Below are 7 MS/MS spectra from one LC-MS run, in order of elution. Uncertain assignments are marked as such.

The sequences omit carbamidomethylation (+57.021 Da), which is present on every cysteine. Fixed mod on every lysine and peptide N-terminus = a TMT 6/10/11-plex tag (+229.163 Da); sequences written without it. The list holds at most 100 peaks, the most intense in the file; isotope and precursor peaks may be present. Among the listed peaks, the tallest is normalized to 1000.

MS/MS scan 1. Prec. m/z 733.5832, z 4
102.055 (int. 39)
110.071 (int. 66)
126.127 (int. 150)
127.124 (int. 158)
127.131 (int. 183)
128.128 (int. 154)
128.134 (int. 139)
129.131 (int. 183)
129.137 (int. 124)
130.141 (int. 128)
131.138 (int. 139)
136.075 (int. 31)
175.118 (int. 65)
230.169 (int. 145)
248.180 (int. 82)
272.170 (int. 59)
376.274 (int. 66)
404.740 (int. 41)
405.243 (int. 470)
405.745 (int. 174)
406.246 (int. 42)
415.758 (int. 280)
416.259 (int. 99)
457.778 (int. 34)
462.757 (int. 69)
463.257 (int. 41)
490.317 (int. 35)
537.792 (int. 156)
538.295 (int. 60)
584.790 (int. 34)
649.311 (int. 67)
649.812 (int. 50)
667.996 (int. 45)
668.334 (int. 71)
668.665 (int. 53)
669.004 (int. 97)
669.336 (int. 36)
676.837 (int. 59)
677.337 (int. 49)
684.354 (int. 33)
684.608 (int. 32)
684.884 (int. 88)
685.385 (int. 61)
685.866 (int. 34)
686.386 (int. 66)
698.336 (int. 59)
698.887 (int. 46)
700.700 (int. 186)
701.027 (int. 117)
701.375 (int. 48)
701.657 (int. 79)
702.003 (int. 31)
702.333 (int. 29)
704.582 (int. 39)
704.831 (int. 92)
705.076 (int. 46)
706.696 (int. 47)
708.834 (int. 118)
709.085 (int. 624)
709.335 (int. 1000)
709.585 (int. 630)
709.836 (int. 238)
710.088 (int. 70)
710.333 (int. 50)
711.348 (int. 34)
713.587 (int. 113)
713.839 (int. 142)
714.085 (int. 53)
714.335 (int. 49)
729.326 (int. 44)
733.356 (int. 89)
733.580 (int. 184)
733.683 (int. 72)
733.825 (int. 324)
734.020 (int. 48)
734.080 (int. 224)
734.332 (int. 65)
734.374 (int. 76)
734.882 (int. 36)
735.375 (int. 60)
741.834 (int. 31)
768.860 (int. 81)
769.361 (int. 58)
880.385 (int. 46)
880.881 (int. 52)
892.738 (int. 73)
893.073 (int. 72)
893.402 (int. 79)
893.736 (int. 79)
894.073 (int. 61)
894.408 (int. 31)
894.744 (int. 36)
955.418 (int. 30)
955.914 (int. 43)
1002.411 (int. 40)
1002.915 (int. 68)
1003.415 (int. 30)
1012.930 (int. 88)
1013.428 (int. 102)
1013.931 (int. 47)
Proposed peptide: KQDEDYDS[Phospho]DEEDDYRNK (confidence 0.99)
Peak labels: 376.274 [y1]; 490.317 [y2]; 405.243 [y4 2+]; 462.757 [y5 2+]; 584.790 [y7 2+]; 649.311 [y8 2+]; 415.758 [b3 2+]; 537.792 [b5 2+]; 676.837 [b7 2+]; 880.385 [y12-H3PO4 2+]; 1002.411 [y14-H3PO4 2+]; 711.348 [b8-H3PO4 2+]; 768.860 [b9-H3PO4 2+]; 955.418 [b12-H3PO4 2+]; 1012.930 [b13-H3PO4 2+]; 709.085 [prec-H3PO4 4+]; 729.326 [prec-NH3 4+]; 733.580 [prec 4+]; 102.055 [Imm-E]; 136.075 [Imm-Y]; 230.169 [whole tag]; 126.127 [tag reporter]; 127.124 [tag reporter]; 127.131 [tag reporter]; 128.128 [tag reporter]; 128.134 [tag reporter]; 129.131 [tag reporter]; 129.137 [tag reporter]; 130.141 [tag reporter]; 131.138 [tag reporter]; 405.745 [y4 2+ iso1]; 406.246 [y4 2+ iso2]; 416.259 [b3 2+ iso1]; 463.257 [y5 2+ iso1]; 538.295 [b5 2+ iso1]; 649.812 [y8 2+ iso1]; 677.337 [b7 2+ iso1]; 709.335 [prec-H3PO4 4+ iso1]; 709.585 [prec-H3PO4 4+ iso2]; 709.836 [prec-H3PO4 4+ iso3]; 733.825 [prec 4+ iso1]; 734.080 [prec 4+ iso2]; 734.332 [prec 4+ iso3]; 769.361 [b9-H3PO4 2+ iso1]; 880.881 [y12-H3PO4 2+ iso1]; 955.914 [b12-H3PO4 2+ iso1]; 1002.915 [y14-H3PO4 2+ iso1]; 1003.415 [y14-H3PO4 2+ iso2]; 1013.428 [b13-H3PO4 2+ iso1]; 1013.931 [b13-H3PO4 2+ iso2]

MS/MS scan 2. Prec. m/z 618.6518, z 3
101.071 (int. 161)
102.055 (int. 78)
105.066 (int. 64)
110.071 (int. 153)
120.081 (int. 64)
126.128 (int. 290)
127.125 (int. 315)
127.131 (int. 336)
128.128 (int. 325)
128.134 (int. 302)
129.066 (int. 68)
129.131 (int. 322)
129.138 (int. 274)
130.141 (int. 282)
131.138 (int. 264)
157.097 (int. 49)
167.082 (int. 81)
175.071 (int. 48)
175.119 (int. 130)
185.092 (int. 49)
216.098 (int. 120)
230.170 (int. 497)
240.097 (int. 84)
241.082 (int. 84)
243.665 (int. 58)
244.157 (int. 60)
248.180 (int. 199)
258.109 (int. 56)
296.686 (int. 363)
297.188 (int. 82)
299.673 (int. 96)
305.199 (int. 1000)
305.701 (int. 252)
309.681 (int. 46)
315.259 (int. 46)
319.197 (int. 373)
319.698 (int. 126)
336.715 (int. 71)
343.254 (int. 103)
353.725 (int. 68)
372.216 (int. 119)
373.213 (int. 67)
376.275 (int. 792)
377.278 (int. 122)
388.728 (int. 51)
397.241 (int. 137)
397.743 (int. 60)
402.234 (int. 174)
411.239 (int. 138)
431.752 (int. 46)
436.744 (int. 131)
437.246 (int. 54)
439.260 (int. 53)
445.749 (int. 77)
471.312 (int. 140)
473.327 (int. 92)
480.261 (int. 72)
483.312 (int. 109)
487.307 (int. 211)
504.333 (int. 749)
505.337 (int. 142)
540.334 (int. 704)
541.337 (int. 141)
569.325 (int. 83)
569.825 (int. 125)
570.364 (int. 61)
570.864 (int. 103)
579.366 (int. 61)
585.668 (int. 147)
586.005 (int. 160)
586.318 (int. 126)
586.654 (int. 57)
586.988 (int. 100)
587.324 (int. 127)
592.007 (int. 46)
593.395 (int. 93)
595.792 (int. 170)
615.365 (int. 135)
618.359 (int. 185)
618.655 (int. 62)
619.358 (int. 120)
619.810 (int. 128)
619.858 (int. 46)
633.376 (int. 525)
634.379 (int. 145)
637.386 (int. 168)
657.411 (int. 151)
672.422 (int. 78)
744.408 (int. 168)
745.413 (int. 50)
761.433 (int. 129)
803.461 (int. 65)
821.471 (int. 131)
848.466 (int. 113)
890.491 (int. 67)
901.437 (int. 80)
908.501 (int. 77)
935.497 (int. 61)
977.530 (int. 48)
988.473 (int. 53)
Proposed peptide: LQS[Phospho]PPSSSQEQK (confidence 0.99)
Peak labels: 376.275 [y1]; 504.333 [y2]; 633.376 [y3]; 761.433 [y4]; 848.466 [y5]; 935.497 [y6]; 343.254 [b1]; 471.312 [b2]; 487.307 [y2-NH3]; 244.157 [y2-NH3 2+]; 615.365 [y3-H2O]; 744.408 [y4-NH3]; 372.216 [y4-H2O 2+]; 540.334 [b3-H3PO4]; 637.386 [b4-H3PO4]; 821.471 [b6-H3PO4]; 901.437 [b6-H2O]; 908.501 [b7-H3PO4]; 988.473 [b7-H2O]; 315.259 [a1]; 618.655 [prec 3+]; 101.071 [Imm-Q]; 102.055 [Imm-E]; 230.170 [whole tag]; 126.128 [tag reporter]; 127.125 [tag reporter]; 127.131 [tag reporter]; 128.128 [tag reporter]; 128.134 [tag reporter]; 129.131 [tag reporter]; 129.138 [tag reporter]; 130.141 [tag reporter]; 131.138 [tag reporter]; 377.278 [y1 iso1]; 505.337 [y2 iso1]; 541.337 [b3-H3PO4 iso1]; 634.379 [y3 iso1]; 745.413 [y4-NH3 iso1]

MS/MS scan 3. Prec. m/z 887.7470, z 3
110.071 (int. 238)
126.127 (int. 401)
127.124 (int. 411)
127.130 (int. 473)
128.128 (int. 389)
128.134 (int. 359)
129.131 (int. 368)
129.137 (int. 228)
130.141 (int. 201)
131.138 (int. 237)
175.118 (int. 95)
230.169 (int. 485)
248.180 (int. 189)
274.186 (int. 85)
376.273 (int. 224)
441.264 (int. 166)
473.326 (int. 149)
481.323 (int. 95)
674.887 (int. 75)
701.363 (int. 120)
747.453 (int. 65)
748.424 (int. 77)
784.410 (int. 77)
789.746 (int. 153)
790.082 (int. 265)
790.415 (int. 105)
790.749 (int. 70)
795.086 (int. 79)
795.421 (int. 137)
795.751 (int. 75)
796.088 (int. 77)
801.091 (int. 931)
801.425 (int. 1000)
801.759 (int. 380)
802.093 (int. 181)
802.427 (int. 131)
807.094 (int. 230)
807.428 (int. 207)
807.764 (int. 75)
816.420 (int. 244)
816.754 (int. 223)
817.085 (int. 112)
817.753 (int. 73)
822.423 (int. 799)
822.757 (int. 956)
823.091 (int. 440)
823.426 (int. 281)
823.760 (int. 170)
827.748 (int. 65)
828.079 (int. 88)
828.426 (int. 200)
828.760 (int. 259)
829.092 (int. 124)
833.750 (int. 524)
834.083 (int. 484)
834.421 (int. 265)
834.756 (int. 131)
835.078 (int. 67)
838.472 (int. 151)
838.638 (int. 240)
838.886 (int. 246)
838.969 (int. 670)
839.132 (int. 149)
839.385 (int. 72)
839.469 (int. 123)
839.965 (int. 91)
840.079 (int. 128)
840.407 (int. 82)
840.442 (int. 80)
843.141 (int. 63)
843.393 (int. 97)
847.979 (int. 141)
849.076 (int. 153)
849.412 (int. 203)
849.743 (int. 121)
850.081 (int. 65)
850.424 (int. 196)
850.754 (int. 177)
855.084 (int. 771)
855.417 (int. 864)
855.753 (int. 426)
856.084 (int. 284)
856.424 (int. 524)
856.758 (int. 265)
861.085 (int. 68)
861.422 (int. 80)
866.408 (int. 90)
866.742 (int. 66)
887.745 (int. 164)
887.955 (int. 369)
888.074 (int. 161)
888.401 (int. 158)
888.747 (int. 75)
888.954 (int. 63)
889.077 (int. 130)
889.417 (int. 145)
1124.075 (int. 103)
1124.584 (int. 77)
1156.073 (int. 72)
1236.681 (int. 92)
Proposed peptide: STVS[Phospho]DAEM[Oxidation]S[Phospho]EEEVKEK (confidence 0.99)
Peak labels: 376.273 [y1]; 481.323 [y4 2+]; 674.887 [y7 2+]; 701.363 [b5-H3PO4]; 855.084 [prec-H3PO4 3+]; 866.408 [prec-CH4SO 3+]; 887.745 [prec 3+]; 230.169 [whole tag]; 126.127 [tag reporter]; 127.124 [tag reporter]; 127.130 [tag reporter]; 128.128 [tag reporter]; 128.134 [tag reporter]; 129.131 [tag reporter]; 129.137 [tag reporter]; 130.141 [tag reporter]; 131.138 [tag reporter]; 855.417 [prec-H3PO4 3+ iso1]; 855.753 [prec-H3PO4 3+ iso2]; 856.084 [prec-H3PO4 3+ iso3]; 866.742 [prec-CH4SO 3+ iso1]; 888.074 [prec 3+ iso1]; 888.401 [prec 3+ iso2]

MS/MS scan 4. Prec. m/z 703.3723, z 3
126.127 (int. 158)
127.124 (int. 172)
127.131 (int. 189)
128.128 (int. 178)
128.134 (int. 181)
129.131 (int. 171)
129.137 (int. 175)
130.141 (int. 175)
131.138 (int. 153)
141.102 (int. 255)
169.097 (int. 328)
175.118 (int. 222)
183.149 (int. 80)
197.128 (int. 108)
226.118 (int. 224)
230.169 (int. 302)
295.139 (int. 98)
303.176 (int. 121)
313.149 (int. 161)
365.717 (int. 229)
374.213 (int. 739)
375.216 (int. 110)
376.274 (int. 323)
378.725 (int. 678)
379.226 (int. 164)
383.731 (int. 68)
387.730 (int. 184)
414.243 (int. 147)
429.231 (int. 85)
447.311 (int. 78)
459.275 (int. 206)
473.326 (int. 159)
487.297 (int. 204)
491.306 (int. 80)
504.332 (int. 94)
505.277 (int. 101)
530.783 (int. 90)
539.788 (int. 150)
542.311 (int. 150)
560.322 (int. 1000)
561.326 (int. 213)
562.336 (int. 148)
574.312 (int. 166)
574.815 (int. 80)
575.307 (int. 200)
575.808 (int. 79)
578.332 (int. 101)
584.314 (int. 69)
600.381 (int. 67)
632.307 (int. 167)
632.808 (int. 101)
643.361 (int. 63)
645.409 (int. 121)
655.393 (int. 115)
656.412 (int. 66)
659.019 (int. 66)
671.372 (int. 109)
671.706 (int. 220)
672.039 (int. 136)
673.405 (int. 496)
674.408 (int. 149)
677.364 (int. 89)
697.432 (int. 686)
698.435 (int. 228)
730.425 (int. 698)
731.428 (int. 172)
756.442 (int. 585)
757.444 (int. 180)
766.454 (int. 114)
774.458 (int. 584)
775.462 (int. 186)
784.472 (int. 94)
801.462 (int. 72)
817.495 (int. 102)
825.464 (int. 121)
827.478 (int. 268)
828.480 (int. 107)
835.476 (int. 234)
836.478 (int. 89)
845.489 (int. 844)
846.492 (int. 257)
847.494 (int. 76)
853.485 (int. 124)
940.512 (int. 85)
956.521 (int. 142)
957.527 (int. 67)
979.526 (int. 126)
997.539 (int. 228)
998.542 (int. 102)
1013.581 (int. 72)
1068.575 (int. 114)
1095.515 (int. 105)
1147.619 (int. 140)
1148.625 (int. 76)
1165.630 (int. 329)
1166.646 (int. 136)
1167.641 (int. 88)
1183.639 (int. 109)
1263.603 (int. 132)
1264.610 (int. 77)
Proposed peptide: AGTTITAPAGSSS[Phospho]PLIAQR (confidence 0.90); or AGTTITAPAGSS[Phospho]SPLIAQR (confidence 0.05)
Same sequence; the site is what is uncertain.
Peak labels (first sequence): 175.118 [y1]; 303.176 [y2]; 374.213 [y3]; 487.297 [y4]; 600.381 [y5]; 697.432 [y6]; 1095.515 [y10]; 1263.603 [y12]; 632.307 [y12 2+]; 459.275 [b3]; 560.322 [b4]; 673.405 [b5]; 774.458 [b6]; 845.489 [b7]; 1013.581 [b9]; 766.454 [y7-H3PO4]; 383.731 [y7-H3PO4 2+]; 853.485 [y8-H3PO4]; 940.512 [y9-H3PO4]; 997.539 [y10-H3PO4]; 1068.575 [y11-H3PO4]; 1165.630 [y12-H3PO4]; 542.311 [b4-H2O]; 655.393 [b5-H2O]; 756.442 [b6-H2O]; 827.478 [b7-H2O]; 645.409 [a5]; 817.495 [a7]; 141.102 [int. AP-CO]; 169.097 [int. AP]; 226.118 [int. PAG]; 313.149 [int. PAGS]; 230.169 [whole tag]; 126.127 [tag reporter]; 127.124 [tag reporter]; 127.131 [tag reporter]; 128.128 [tag reporter]; 128.134 [tag reporter]; 129.131 [tag reporter]; 129.137 [tag reporter]; 130.141 [tag reporter]; 131.138 [tag reporter]; 375.216 [y3 iso1]; 561.326 [b4 iso1]; 632.808 [y12 2+ iso1]; 674.408 [b5 iso1]; 698.435 [y6 iso1]; 757.444 [b6-H2O iso1]; 775.462 [b6 iso1]; 828.480 [b7-H2O iso1]; 846.492 [b7 iso1]; 847.494 [b7 iso2]; 998.542 [y10-H3PO4 iso1]; 1264.610 [y12 iso1]

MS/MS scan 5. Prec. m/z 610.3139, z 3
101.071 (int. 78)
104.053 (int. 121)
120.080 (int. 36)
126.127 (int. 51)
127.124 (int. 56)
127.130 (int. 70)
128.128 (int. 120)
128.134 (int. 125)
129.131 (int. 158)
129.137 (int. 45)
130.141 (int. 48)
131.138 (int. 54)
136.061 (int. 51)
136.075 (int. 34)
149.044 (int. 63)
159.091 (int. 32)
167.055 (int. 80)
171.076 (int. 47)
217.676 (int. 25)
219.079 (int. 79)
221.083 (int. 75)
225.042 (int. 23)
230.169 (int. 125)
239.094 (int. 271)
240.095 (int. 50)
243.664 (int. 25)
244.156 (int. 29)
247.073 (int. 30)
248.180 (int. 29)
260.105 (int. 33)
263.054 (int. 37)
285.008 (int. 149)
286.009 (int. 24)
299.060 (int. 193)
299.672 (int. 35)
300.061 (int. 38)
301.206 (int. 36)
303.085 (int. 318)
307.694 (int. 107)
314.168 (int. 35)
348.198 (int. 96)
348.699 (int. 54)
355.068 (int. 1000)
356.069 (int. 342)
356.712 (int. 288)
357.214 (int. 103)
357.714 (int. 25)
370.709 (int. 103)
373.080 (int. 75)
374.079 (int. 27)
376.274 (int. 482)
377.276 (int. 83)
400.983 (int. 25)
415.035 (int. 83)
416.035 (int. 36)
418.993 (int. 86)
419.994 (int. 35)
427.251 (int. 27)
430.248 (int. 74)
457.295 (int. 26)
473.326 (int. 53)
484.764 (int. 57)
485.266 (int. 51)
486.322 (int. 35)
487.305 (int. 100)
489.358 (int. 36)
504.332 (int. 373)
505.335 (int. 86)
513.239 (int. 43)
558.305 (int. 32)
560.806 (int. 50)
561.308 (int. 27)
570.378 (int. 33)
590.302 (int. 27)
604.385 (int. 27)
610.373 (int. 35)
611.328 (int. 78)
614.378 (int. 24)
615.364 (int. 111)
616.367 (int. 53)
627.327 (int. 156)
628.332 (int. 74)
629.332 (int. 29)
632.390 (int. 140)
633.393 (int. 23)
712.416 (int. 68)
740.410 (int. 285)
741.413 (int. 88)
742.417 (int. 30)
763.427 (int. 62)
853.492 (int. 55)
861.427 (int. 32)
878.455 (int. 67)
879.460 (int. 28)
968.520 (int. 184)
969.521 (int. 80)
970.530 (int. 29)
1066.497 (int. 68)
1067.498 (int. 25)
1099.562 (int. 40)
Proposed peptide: AEQS[Phospho]LLDMQQK (confidence 0.99)
Peak labels: 376.274 [y1]; 504.332 [y2]; 632.390 [y3]; 763.427 [y4]; 878.455 [y5]; 301.206 [b1]; 430.248 [b2]; 558.305 [b3]; 1066.497 [b7]; 486.322 [y2-H2O]; 487.305 [y2-NH3]; 244.156 [y2-NH3 2+]; 614.378 [y3-H2O]; 615.364 [y3-NH3]; 861.427 [y5-NH3]; 627.327 [b4-H3PO4]; 740.410 [b5-H3PO4]; 853.492 [b6-H3PO4]; 968.520 [b7-H3PO4]; 1099.562 [b8-H3PO4]; 101.071 [Imm-Q]; 104.053 [Imm-M]; 230.169 [whole tag]; 126.127 [tag reporter]; 127.124 [tag reporter]; 127.130 [tag reporter]; 128.128 [tag reporter]; 128.134 [tag reporter]; 129.131 [tag reporter]; 129.137 [tag reporter]; 130.141 [tag reporter]; 131.138 [tag reporter]; 377.276 [y1 iso1]; 505.335 [y2 iso1]; 616.367 [y3-NH3 iso1]; 628.332 [b4-H3PO4 iso1]; 629.332 [b4-H3PO4 iso2]; 633.393 [y3 iso1]; 741.413 [b5-H3PO4 iso1]; 742.417 [b5-H3PO4 iso2]; 879.460 [y5 iso1]; 969.521 [b7-H3PO4 iso1]; 970.530 [b7-H3PO4 iso2]; 1067.498 [b7 iso1]

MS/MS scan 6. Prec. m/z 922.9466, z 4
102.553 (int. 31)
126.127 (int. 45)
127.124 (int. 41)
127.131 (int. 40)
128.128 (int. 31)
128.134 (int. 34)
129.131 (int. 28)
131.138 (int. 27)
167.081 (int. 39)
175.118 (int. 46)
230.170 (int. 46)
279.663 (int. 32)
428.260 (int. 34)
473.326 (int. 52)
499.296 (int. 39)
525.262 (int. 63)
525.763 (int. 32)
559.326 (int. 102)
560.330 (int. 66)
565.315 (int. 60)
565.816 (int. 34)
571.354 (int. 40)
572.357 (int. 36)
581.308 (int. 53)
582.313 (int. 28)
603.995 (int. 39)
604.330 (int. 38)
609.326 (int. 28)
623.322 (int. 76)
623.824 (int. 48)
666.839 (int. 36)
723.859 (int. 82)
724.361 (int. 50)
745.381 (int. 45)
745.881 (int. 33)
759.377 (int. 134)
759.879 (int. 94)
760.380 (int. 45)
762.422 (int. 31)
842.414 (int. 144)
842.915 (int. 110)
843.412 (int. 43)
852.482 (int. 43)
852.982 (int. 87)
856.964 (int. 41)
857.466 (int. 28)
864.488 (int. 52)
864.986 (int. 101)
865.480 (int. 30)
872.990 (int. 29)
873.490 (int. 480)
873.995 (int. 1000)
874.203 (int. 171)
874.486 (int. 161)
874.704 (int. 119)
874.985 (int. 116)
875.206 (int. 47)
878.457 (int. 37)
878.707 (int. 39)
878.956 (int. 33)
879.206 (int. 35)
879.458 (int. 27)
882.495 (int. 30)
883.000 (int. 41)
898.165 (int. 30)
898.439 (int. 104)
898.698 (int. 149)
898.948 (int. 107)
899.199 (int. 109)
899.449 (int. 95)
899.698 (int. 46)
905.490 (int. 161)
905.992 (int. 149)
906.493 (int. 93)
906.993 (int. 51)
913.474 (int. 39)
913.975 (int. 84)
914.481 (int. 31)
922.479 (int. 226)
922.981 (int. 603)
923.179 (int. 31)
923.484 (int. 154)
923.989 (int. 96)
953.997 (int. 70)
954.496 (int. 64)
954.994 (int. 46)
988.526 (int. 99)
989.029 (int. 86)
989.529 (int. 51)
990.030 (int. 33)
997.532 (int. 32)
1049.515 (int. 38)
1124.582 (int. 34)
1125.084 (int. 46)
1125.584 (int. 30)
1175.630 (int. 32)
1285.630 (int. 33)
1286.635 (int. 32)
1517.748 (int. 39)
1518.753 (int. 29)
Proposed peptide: RGDSYGPSPVSGGAPS[Phospho]PPLMIEGPGRPPS[Phospho]APVGR (confidence 0.99)
Peak labels: 175.118 [y1]; 428.260 [y4]; 499.296 [y5]; 279.663 [b3 2+]; 1049.515 [b8]; 525.262 [b8 2+]; 623.322 [b10 2+]; 666.839 [b11 2+]; 723.859 [b13 2+]; 1517.748 [b14]; 759.377 [b14 2+]; 762.422 [y8-H3PO4]; 565.315 [y12-H3PO4 2+]; 856.964 [y17-H3PO4 2+]; 905.490 [y18-H3PO4 2+]; 842.414 [b16-H3PO4 2+]; 898.439 [prec-H3PO4 4+]; 230.170 [whole tag]; 126.127 [tag reporter]; 127.124 [tag reporter]; 127.131 [tag reporter]; 128.128 [tag reporter]; 128.134 [tag reporter]; 129.131 [tag reporter]; 131.138 [tag reporter]; 525.763 [b8 2+ iso1]; 565.816 [y12-H3PO4 2+ iso1]; 623.824 [b10 2+ iso1]; 724.361 [b13 2+ iso1]; 759.879 [b14 2+ iso1]; 760.380 [b14 2+ iso2]; 842.915 [b16-H3PO4 2+ iso1]; 843.412 [b16-H3PO4 2+ iso2]; 857.466 [y17-H3PO4 2+ iso1]; 898.698 [prec-H3PO4 4+ iso1]; 898.948 [prec-H3PO4 4+ iso2]; 899.199 [prec-H3PO4 4+ iso3]; 905.992 [y18-H3PO4 2+ iso1]; 906.493 [y18-H3PO4 2+ iso2]; 906.993 [y18-H3PO4 2+ iso3]; 1518.753 [b14 iso1]

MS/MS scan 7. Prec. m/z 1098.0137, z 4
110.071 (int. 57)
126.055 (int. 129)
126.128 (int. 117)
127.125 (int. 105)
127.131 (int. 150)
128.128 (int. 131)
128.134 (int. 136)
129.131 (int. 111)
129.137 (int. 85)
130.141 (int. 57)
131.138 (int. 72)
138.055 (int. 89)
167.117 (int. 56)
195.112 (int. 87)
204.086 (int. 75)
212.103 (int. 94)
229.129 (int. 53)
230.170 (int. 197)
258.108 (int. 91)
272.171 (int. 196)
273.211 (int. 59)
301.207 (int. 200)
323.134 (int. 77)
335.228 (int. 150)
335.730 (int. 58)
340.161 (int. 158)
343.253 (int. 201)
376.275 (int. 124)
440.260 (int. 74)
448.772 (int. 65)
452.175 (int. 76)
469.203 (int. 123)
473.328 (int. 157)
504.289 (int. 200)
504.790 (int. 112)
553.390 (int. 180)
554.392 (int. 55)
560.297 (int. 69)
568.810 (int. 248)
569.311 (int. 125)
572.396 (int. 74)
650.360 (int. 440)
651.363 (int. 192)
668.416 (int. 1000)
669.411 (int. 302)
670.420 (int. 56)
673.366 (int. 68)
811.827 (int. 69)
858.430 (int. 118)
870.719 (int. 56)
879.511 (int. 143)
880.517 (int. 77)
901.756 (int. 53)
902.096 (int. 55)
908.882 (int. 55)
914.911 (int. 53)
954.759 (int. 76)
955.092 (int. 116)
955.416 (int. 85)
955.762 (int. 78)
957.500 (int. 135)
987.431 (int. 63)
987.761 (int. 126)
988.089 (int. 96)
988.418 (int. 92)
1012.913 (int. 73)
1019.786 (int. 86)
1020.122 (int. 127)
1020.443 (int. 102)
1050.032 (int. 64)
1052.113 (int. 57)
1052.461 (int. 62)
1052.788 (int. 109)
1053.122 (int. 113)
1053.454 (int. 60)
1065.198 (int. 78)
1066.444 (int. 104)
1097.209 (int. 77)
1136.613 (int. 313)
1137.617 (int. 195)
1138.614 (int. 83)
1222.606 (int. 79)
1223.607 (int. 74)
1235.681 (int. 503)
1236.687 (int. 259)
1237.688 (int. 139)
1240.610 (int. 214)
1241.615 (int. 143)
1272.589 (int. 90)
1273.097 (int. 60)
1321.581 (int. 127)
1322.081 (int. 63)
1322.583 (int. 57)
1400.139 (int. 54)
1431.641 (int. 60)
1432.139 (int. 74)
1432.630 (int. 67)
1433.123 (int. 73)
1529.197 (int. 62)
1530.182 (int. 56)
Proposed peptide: LPIDPNQEVPPPPPCQTDDSSM[Oxidation]AHS[Phospho]LPADVPESSSVPR (confidence 0.50); or LPIDPNQEVPPPPPCQTDDSS[Phospho]M[Oxidation]AHSLPADVPESSSVPR (confidence 0.15); or LPIDPNQEVPPPPPCQTDDS[Phospho]SM[Oxidation]AHSLPADVPESSSVPR (confidence 0.15); or LPIDPNQEVPPPPPCQT[Phospho]DDSSM[Oxidation]AHSLPADVPESSSVPR (confidence 0.05)
Same sequence; the site is what is uncertain.
Peak labels (first sequence): 272.171 [y2]; 858.430 [y8]; 957.500 [y9]; 1240.610 [y12]; 1052.113 [y29 3+]; 343.253 [b1]; 553.390 [b3]; 668.416 [b4]; 879.511 [b6]; 1136.613 [b8]; 1235.681 [b9]; 440.260 [y4-H2O]; 1222.606 [y12-H2O]; 1431.641 [y27-H3PO4 2+]; 340.161 [int. PNQ]; 469.203 [int. PNQE]; 110.071 [Imm-H]; 230.170 [whole tag]; 126.128 [tag reporter]; 127.125 [tag reporter]; 127.131 [tag reporter]; 128.128 [tag reporter]; 128.134 [tag reporter]; 129.131 [tag reporter]; 129.137 [tag reporter]; 130.141 [tag reporter]; 131.138 [tag reporter]; 554.392 [b3 iso1]; 880.517 [b6 iso1]; 1137.617 [b8 iso1]; 1138.614 [b8 iso2]; 1223.607 [y12-H2O iso1]; 1236.687 [b9 iso1]; 1237.688 [b9 iso2]; 1241.615 [y12 iso1]; 1432.139 [y27-H3PO4 2+ iso1]; 1432.630 [y27-H3PO4 2+ iso2]; 1433.123 [y27-H3PO4 2+ iso3]

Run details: Organism(s): Danio rerio. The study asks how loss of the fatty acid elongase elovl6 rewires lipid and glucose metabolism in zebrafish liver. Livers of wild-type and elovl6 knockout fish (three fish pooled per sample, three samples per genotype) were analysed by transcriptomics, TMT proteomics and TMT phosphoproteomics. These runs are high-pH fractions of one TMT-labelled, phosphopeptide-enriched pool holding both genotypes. Experimental condition: material: liver; extract: IMAC phosphopeptide enrichment; tmt mix: wild type and elovl6 knockout livers. The sample was digested using trypsin. Spectra from Q Exactive Plus, fragmentation method HCD.